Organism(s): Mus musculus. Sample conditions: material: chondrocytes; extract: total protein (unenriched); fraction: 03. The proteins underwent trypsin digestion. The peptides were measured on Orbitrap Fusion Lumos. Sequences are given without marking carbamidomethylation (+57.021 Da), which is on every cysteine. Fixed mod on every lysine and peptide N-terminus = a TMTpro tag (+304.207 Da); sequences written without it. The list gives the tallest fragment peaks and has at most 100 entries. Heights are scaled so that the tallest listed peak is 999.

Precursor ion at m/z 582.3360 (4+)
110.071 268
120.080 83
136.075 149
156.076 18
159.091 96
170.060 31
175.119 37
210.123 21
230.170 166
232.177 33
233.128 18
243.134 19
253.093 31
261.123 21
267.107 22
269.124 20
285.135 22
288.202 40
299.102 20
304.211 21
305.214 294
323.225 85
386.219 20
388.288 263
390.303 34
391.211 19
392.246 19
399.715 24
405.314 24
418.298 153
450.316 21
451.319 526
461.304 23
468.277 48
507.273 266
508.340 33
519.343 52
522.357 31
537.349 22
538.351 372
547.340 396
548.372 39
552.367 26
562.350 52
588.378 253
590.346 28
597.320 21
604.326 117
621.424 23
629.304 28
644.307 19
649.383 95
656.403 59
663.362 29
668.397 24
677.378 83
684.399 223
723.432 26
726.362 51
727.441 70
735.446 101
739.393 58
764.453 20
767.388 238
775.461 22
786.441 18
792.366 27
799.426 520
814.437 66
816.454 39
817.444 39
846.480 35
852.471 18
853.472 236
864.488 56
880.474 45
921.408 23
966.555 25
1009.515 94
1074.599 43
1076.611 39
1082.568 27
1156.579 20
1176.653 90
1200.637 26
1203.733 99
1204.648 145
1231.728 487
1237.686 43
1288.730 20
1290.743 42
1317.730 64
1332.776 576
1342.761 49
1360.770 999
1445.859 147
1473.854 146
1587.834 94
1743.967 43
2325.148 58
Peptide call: LEHDKEIWESK, 0.99
Chemical formula: C87[13C]21H171N19[15N]6O30 | Error: -0.1 ppm | Matched intensity: 61% | Bond coverage: 9 of 10 | Protein match: Golgb1 protein (Golgb1, B2RWW2) | Position in protein: 2245-2255 | Species: Mus musculus | Precursor neutral mass: 2325.315 Da | Residues whose order the peaks leave open: W8-E9
Assignments: 1360.77 b6 | 1332.78 a6 | 451.32 y1 | 799.43 b4 | 1231.73 b5 | 547.34 b2 | 538.35 y2 | 305.21 whole tag | 110.07 immonium H | 853.47 y4 | 684.40 b3 | 418.30 b1 | 1445.86 a7 | 1473.85 b7 | 1203.73 a5 | 159.09 immonium W | 649.38 y3-H2O | 677.38 internal-DKE | 814.44 internal-EHDK | 656.40 a3 | 519.34 a2 | 562.35 internal-KE | 1342.76 b6-H2O | 390.30 a1 | 253.09 internal-HD | 966.56 y5 | 267.11 internal-EH | 764.45 y7^2+ | 391.21 b4-H2O^2+ | 243.13 internal-EI